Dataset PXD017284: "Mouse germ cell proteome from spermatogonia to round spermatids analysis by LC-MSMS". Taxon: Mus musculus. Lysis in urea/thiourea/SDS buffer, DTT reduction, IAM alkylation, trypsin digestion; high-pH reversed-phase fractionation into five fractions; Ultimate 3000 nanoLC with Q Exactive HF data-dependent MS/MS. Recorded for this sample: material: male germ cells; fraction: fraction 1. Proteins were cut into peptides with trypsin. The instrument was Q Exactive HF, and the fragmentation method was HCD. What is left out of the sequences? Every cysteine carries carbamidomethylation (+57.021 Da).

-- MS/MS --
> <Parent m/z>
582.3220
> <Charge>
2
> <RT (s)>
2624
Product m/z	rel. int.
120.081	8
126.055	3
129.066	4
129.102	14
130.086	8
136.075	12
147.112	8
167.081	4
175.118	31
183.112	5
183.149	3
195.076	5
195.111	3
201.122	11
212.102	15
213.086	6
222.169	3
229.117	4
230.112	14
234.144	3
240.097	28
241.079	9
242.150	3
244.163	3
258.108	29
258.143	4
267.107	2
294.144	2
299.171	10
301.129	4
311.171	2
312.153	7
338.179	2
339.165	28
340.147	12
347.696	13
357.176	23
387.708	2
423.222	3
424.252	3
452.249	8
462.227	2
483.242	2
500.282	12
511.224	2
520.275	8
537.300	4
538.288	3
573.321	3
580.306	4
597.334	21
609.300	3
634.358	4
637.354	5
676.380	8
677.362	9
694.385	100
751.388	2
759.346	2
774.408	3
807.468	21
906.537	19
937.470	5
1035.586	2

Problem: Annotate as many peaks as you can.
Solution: 175.118 y1 +R | 500.282 y4 +PID | 597.334 y5 +P | 299.171 y5++ | 694.385 y6 +P | 347.696 y6++ | 807.468 y7 +L | 906.537 y8 +V | 1035.586 y9 +E | 258.108 b2 +QE | 357.176 b3 +V | 580.306 y5-NH3 | 676.380 y6-H2O | 677.362 y6-NH3 | 240.097 b2-H2O | 241.079 b2-NH3 | 339.165 b3-H2O | 340.147 b3-NH3 | 452.249 b4-H2O | 230.112 a2 | 573.321 prec-H2O++ | 195.111 PP internal | 201.122 EV-CO internal | 229.117 EV internal | 423.222 PPID internal | 520.275 PPPID internal

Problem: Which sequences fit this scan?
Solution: {"QEVLPPPIDR": "99%"}

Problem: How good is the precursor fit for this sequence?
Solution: The calculated m/z is 582.3246, so the error is -4.4 ppm.

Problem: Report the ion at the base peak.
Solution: Identity of m/z 694.385: y6 - the last 6 residues (PPPIDR), charge 1+.